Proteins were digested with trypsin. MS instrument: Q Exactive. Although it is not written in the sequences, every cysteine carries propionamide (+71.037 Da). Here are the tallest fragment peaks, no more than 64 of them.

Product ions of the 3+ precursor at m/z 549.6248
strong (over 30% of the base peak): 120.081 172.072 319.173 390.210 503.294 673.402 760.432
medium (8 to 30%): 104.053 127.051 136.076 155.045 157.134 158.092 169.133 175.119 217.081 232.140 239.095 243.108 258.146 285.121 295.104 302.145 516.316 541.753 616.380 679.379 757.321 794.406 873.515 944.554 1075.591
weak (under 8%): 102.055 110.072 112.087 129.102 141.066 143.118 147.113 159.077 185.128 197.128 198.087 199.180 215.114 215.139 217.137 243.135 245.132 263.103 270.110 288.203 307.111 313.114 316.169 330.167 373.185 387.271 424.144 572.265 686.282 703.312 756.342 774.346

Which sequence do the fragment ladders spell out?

The precursor, m/z 549.6248 with charge state 3+, has neutral mass 1645.853 Da.

y ladder as read from the C-terminus, with water plus a proton (19.018) as the base:
y1 175.119: +156.101 = R
y2 232.140: +57.021 = G
y3 319.173: +87.033 = S
y4 390.210: +71.037 = A
y5 503.294: +113.084 = L/I
y6 616.380: +113.086 = L/I
y7 673.402: +57.022 = G
y8 760.432: +87.030 = S
y9 873.515: +113.083 = L/I
y10 944.554: +71.039 = A
y11 1075.591: +131.037 = M
From the last y ion up to MH+: 571.27 = an unresolved gap

In the b series, reading runs from the N-terminus and begins at a proton (1.007):
b2 172.072: +171.065 = maybe G + N; order not shown
b3 243.108: +71.036 = A
b(n) 572.265: +329.157 = an unresolved gap
b(n) 703.312: +131.047 = M
b(n) 774.346: +71.034 = A

What the steps support is [171.065]A[329.157]MALSGLLASGR; they leave the rest open. Any L could be I.

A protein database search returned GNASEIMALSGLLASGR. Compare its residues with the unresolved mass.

The gap of 171.065 is GN, calculated 171.064.
The gap of 329.157 is SEI, calculated 329.159.
Peptide mass: 1645.846 Da (calculated).

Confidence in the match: firm
Fragment annotation:
390.210	y4+
503.294	y5+
760.432	y8+
673.402	y7+
172.072	b2+
319.173	y3+
175.119	y1+
873.515	y9+
104.053	Imm-M
944.554	y10+
616.380	y6+
155.045	b2-NH3+
243.108	b3+
158.092	y1-NH3+
258.146	int LSG
232.140	y2+
217.081	int SE
157.134	int AL-CO
1075.591	y11+
757.321	b8-NH3+
302.145	y3-NH3+
215.114	a3+
217.137	int IM-CO
185.128	int AL
373.185	y4-NH3+
774.346	b8+
215.139	int EI-CO
245.132	int IM
756.342	b8-H2O+
316.169	int IMA
686.282	b7-NH3+
243.135	int EI
313.114	b4-NH3+
703.312	b7+
141.066	int AS-H2O
572.265	b6+
159.077	int AS
330.167	int SEI
112.087	Imm-R-NH3
102.055	Imm-E